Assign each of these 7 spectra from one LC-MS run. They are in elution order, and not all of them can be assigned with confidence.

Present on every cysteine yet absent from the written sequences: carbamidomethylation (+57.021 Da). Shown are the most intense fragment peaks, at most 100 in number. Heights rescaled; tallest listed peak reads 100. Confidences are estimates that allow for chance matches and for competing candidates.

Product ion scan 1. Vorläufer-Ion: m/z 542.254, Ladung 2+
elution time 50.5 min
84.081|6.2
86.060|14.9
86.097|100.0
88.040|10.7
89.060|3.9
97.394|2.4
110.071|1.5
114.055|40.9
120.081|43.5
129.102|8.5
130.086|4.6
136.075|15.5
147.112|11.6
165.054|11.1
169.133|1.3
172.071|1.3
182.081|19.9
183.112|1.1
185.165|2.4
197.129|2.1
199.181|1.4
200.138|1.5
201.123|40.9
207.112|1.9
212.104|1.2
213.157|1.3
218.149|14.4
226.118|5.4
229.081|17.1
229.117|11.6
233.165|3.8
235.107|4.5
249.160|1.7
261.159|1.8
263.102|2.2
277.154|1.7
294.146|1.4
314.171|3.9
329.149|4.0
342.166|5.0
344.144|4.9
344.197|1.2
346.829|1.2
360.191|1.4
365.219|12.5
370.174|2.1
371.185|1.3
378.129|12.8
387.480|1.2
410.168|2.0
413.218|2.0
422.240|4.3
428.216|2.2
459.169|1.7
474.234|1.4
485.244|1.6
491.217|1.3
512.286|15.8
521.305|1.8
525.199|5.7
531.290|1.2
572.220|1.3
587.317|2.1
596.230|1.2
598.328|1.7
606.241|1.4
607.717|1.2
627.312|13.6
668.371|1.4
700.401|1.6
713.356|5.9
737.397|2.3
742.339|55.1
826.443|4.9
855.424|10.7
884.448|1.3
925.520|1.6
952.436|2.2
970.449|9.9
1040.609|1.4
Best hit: [Acetyl]-ADLDDFFAK
Probability correct: 0.99
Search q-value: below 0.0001
Protein's organism: Nezara viridula
Observed mass: 1082.493 Da
Annotated peaks: 84.081 [K-NH3 immonium], 86.060 [a1+], 86.097 [L/I immonium], 88.040 [D immonium], 114.055 [b1+], 120.081 [F immonium], 129.102 [y1-H2O+], 130.086 [y1-NH3+], 147.112 [y1+], 200.138 [y2-H2O+], 201.123 [y2-NH3+], 218.149 [y2+], 229.081 [b2+], 229.117 [internal DL], 235.107 [internal DF-CO], 263.102 [internal DF], 314.171 [a3+], 342.166 [b3+], 344.144 [internal DLD], 365.219 [y3+], 378.129 [internal DDF], 410.168 [internal DFF], 428.216 [y7++], 459.169 [internal DLDD], 512.286 [y4+], 525.199 [internal DDFF], 572.220 [b5+], 627.312 [y5+], 742.339 [y6+], 855.424 [y7+], 952.436 [y8-H2O+], 970.449 [y8+]

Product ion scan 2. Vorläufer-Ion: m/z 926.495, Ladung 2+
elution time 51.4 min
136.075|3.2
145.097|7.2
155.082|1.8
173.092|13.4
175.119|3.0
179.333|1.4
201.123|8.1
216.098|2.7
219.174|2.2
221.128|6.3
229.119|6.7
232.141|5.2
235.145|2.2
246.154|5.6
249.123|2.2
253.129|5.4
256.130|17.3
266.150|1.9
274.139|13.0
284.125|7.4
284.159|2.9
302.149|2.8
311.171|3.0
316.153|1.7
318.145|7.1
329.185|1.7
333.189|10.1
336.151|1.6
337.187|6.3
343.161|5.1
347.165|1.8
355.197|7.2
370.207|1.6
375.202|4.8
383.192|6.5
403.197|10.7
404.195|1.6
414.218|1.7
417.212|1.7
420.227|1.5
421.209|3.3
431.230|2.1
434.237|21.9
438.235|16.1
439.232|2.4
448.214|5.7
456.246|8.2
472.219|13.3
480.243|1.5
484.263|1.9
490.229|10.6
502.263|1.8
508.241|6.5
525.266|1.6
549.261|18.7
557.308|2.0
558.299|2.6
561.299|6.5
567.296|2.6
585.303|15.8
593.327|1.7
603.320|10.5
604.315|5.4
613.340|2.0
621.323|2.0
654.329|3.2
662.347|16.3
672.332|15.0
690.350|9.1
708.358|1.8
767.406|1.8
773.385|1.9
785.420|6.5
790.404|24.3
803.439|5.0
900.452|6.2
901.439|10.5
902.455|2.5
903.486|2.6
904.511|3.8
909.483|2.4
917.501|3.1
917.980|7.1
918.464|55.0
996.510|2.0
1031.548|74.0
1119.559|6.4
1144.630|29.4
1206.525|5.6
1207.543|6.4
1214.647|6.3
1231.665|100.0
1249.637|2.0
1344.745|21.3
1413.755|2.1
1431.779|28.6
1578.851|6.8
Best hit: TATFSISILQQIDTSAR
Probability correct: 0.99
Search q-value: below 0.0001
Protein's organism: Nezara viridula
Observed mass: 1850.975 Da
Annotated peaks: 145.097 [a2+], 155.082 [b2-H2O+], 173.092 [b2+], 175.119 [y1+], 201.123 [internal SI], 221.128 [internal TF-CO], 229.119 [internal ID], 246.154 [y2+], 249.123 [internal TF], 256.130 [b3-H2O+], 274.139 [b3+], 333.189 [y3+], 370.207 [internal LQQ], 403.197 [b4-H2O+], 417.212 [y4-NH3+], 421.209 [b4+], 434.237 [y4+], 480.243 [a5+], 490.229 [b5-H2O+], 508.241 [b5+], 549.261 [y5+], 593.327 [a6+], 603.320 [b6-H2O+], 621.323 [b6+], 662.347 [y6+], 690.350 [b7-H2O+], 708.358 [b7+], 773.385 [y7-NH3+], 790.404 [y7+], 900.452 [y8-H2O+], 901.439 [y8-NH3+], 917.980 [parent-NH3++], 918.464 [y8+], 1031.548 [y9+], 1144.630 [y10+], 1214.647 [y11-NH3+], 1231.665 [y11+], 1344.745 [y12+], 1413.755 [y13-H2O+], 1431.779 [y13+], 1578.851 [y14+]

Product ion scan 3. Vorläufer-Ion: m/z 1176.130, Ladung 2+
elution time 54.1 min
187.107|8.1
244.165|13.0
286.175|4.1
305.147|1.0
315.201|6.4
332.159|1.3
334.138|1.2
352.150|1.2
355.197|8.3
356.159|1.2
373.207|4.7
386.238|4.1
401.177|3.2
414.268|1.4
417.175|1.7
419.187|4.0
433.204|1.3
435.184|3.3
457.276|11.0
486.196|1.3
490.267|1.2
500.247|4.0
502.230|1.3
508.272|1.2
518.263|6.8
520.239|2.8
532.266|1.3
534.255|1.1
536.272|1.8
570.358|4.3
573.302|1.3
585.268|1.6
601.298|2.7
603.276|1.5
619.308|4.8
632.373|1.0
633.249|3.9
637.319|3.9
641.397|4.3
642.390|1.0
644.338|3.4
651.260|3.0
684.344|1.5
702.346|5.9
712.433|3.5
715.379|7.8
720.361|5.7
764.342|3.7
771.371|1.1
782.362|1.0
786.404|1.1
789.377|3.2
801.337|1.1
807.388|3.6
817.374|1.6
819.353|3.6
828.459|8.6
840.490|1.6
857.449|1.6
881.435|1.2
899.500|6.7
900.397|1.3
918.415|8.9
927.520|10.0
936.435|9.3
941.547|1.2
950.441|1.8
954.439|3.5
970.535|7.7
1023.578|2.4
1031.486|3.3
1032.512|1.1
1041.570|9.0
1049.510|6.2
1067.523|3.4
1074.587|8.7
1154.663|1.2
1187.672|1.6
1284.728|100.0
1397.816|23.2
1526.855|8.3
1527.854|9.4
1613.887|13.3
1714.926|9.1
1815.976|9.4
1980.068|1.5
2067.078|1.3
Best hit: SVVSYTTSELPLFSQAAIAAAPK
Probability correct: 0.99
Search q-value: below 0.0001
Protein's organism: Nezara viridula
Observed mass: 2350.245 Da
Annotated peaks: 187.107 [b2+], 244.165 [y2+], 286.175 [b3+], 315.201 [y3+], 334.138 [internal SYT-H2O], 352.150 [internal SYT], 355.197 [b4-H2O+], 373.207 [b4+], 386.238 [y4+], 457.276 [y5+], 508.272 [a5+], 518.263 [b5-H2O+], 536.272 [b5+], 570.358 [y6+], 573.302 [internal PLFSQ], 619.308 [b6-H2O+], 637.319 [b6+], 641.397 [y7+], 644.338 [internal PLFSQA], 712.433 [y8+], 720.361 [b7-H2O+], 807.388 [b8-H2O+], 840.490 [y9+], 927.520 [y10+], 936.435 [b9-H2O+], 954.439 [b9+], 1049.510 [b10-H2O+], 1067.523 [b10+], 1074.587 [y11+], 1187.672 [y12+], 1284.728 [y13+], 1397.816 [y14+], 1526.855 [y15+], 1527.854 [y15+ isotope], 1613.887 [y16+], 1714.926 [y17+], 1815.976 [y18+]

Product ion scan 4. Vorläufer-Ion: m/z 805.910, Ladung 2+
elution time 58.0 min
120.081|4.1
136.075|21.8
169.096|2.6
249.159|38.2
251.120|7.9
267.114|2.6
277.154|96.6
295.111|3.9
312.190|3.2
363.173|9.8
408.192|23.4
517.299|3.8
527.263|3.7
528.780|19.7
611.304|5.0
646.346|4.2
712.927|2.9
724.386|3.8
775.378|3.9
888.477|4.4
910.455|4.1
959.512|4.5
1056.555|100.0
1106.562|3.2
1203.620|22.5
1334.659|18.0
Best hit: IYMFPALEEALGEK
Probability correct: 0.99
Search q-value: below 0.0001
Protein's organism: Nezara viridula
Observed mass: 1609.805 Da
Annotated peaks: 120.081 [F immonium], 136.075 [Y immonium], 169.096 [internal PA], 249.159 [a2+], 267.114 [internal YM-CO], 277.154 [b2+], 295.111 [internal YM], 408.192 [b3+], 517.299 [y5+], 528.780 [y10++], 611.304 [internal PALEEA], 646.346 [y6+], 775.378 [y7+], 888.477 [y8+], 959.512 [y9+], 1056.555 [y10+], 1203.620 [y11+], 1334.659 [y12+]

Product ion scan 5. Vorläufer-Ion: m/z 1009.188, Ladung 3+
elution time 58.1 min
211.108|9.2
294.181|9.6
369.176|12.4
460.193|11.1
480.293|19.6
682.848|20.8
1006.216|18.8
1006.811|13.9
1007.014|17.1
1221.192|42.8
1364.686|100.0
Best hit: EVASPVLSNVIFEYLPDQVENTTPHVK
Probability correct: 0.60
Other contenders: anything else, probability 0.40
Observed mass: 3024.542 Da
Annotated peaks: 211.108 [b2-H2O+], 369.176 [b4-H2O+], 480.293 [y4+], 682.848 [y12++], 1007.014 [y17-NH3++], 1364.686 [y12+]

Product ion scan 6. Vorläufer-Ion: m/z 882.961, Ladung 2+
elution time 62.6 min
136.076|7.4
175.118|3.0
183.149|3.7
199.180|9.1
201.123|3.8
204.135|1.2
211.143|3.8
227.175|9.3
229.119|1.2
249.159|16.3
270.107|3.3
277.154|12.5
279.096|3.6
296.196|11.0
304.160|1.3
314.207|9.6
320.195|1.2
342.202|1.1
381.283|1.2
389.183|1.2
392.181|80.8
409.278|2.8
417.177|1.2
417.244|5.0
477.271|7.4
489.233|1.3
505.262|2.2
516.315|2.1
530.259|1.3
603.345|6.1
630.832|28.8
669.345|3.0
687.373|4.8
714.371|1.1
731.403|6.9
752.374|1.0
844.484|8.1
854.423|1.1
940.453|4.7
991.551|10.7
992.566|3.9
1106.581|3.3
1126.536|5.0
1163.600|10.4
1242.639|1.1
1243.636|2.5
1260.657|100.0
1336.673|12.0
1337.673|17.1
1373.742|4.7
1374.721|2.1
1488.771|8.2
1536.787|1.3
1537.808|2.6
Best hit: LYDLPGDFLQSVLER
Probability correct: 0.99
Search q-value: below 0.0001
Protein's organism: Nezara viridula
Observed mass: 1763.907 Da
Annotated peaks: 136.076 [Y immonium], 175.118 [y1+], 183.149 [internal LP-CO], 201.123 [internal DL-CO], 211.143 [internal LP], 229.119 [internal DL], 249.159 [a2+], 270.107 [internal PGD], 277.154 [b2+], 279.096 [internal YD], 304.160 [y2+], 342.202 [internal VLE], 392.181 [b3+], 417.177 [internal PGDF], 417.244 [y3+], 477.271 [a4+], 489.233 [internal YDLP], 505.262 [b4+], 516.315 [y4+], 530.259 [internal PGDFL], 603.345 [y5+], 630.832 [y11++], 687.373 [y12++], 714.371 [y6-NH3+], 731.403 [y6+], 844.484 [y7+], 991.551 [y8+], 1106.581 [y9+], 1163.600 [y10+], 1242.639 [y11-H2O+], 1243.636 [y11-NH3+], 1260.657 [y11+], 1373.742 [y12+], 1488.771 [y13+]
Likely interfering peptide: LISLPLWSTFQCLGK, 2+, precursor 881.98. Ions: 204.135 [y2+], 227.175 [b2+], 314.207 [b3+], 752.374 [y6+], 940.453 [y8+], 1126.536 [y9+], 1336.673 [y11+], 1536.787 [y13+]

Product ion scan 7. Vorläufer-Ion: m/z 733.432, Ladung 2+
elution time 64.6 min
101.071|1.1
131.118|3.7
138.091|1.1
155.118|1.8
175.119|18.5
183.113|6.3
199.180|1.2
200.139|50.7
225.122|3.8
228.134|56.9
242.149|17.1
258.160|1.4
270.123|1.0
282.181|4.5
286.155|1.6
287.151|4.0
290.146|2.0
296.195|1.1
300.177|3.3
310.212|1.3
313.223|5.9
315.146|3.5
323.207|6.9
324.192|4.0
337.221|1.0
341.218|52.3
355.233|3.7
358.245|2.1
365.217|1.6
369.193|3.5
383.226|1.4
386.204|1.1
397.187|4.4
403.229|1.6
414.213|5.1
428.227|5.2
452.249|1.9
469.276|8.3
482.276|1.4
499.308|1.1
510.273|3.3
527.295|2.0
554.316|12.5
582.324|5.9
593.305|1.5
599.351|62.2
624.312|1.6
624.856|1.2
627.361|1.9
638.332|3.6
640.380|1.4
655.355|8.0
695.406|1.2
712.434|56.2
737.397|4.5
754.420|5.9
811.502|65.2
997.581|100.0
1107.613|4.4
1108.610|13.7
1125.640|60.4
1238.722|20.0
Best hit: NLLQWVLPVIDR
Probability correct: 0.99
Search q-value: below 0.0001
Protein's organism: Nezara viridula
Observed mass: 1464.849 Da
Annotated peaks: 101.071 [Q immonium], 175.119 [y1+], 200.139 [a2+], 228.134 [b2+], 242.149 [internal LQ], 258.160 [internal WV-CO], 286.155 [internal WV], 287.151 [internal QW-CO], 290.146 [y2+], 310.212 [internal VLP], 313.223 [a3+], 315.146 [internal QW], 323.207 [b3-H2O+], 324.192 [b3-NH3+], 341.218 [b3+], 355.233 [internal LLQ], 386.204 [y3-NH3+], 403.229 [y3+], 414.213 [internal QWV], 428.227 [internal LQW], 452.249 [b4-NH3+], 469.276 [b4+], 527.295 [internal LQWV], 554.316 [y9-H2O++], 582.324 [y5-NH3+], 599.351 [y5+], 627.361 [a5+], 638.332 [b5-NH3+], 655.355 [b5+], 695.406 [y6-NH3+], 712.434 [y6+], 737.397 [b6-NH3+], 754.420 [b6+], 811.502 [y7+], 997.581 [y8+], 1108.610 [y9-NH3+], 1125.640 [y9+], 1238.722 [y10+]

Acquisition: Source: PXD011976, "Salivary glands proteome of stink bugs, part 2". Material from Nezara viridula was analysed. Salivary gland proteomes of two phytophagous stink bugs, the invasive brown marmorated stink bug and the native southern green stink bug, were characterised by LC-MS/MS to compare salivary protein functions relevant to plant-insect interactions. This part of the dataset holds the southern green stink bug sample. Sample details: material: salivary glands; sex and stage: mature female; extract: soluble protein extract, trypsin digest. Protease for the digest: trypsin. The mass spectrometer used for acquisition was Q Exactive Plus.